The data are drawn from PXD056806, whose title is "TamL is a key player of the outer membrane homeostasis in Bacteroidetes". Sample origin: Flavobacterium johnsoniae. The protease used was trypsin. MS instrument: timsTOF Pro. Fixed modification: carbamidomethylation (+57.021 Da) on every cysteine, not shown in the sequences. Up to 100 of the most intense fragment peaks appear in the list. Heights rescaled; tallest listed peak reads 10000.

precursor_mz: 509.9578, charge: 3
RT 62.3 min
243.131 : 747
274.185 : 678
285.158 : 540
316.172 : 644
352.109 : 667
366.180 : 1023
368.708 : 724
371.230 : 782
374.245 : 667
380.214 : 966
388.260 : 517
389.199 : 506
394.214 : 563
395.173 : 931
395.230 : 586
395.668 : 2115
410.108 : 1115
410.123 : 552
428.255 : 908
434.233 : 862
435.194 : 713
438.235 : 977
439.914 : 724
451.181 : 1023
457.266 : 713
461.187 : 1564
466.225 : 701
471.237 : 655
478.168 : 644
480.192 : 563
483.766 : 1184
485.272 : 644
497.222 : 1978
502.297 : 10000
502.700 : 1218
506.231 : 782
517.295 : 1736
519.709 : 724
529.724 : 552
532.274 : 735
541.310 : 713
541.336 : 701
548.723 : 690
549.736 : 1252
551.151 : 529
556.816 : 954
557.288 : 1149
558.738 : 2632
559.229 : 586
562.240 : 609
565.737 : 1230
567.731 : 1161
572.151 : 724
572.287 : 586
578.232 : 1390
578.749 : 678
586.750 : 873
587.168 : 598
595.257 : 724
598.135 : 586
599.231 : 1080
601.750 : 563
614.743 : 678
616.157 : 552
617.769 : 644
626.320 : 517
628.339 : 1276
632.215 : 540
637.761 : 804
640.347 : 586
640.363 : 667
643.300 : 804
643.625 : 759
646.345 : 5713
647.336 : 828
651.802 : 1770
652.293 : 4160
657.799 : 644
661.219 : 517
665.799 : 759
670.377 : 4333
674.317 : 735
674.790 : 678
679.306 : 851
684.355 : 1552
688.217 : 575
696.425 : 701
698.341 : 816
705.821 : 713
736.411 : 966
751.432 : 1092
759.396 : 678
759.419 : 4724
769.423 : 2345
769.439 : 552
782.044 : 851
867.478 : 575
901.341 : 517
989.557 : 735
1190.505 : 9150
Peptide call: LKGELEVIEEQIK
Assignment confidence: secure
PTMs: none | Elemental formula: C68H118N16O23 | Theoretical neutral mass: 1526.8556 Da | Mass error: -2.6 ppm | Bond coverage: 7 of 12 | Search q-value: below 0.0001 | Observed mass: 1526.852 Da | Order taken from the database: L1-E4, Q11-K13
Identified fragments: y5 646.35; y6 759.42; b6 670.38; y4 517.30; y5-H2O 628.34; b7-H2O 751.43; y6^2+ 380.21; b4 428.26; y3-NH3 371.23; b5 541.34; y8-H2O^2+ 485.27; b7 769.44; y3 388.26; b11-NH3^2+ 626.32